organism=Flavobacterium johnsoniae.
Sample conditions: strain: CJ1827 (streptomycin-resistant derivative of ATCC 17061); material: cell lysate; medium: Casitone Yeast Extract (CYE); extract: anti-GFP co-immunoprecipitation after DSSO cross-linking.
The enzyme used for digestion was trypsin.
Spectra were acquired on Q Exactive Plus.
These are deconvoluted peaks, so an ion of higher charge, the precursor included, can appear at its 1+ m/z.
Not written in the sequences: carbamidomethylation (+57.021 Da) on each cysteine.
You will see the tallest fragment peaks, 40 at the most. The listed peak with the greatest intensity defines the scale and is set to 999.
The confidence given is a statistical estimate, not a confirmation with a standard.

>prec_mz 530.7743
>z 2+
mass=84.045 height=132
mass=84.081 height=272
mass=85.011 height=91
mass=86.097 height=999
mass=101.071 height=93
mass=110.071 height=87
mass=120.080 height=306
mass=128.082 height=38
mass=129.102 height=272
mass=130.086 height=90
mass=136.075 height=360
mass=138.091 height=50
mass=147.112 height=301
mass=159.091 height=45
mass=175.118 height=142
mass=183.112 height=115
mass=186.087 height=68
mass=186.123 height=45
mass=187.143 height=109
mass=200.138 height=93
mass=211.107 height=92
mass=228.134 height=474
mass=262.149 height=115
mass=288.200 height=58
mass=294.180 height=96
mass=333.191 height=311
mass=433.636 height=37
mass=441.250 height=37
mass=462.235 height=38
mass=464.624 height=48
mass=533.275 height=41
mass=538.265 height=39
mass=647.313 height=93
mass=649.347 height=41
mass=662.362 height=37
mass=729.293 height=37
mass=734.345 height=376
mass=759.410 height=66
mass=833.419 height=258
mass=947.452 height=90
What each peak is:
imm E-H2O: 84.05
imm K-NH3: 84.08
imm L/I: 86.10
y1-H2O: 129.10
y1-NH3: 130.09
y1: 147.11
imm W: 159.09
internal-NA: 186.09
a2: 200.14
b2-NH3: 211.11
b2: 228.13
y2: 333.19
y3: 462.24
y4: 533.28
y5: 647.31
y6: 734.35
y7: 833.42
y8: 947.45
Likeliest peptide: LNVSNAEWK (almost certain, 99%)
Mods: none
Precursor error: -0.8 ppm
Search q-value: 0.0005
Precursor neutral mass: 1059.534 Da
Residues the ladder does not order: none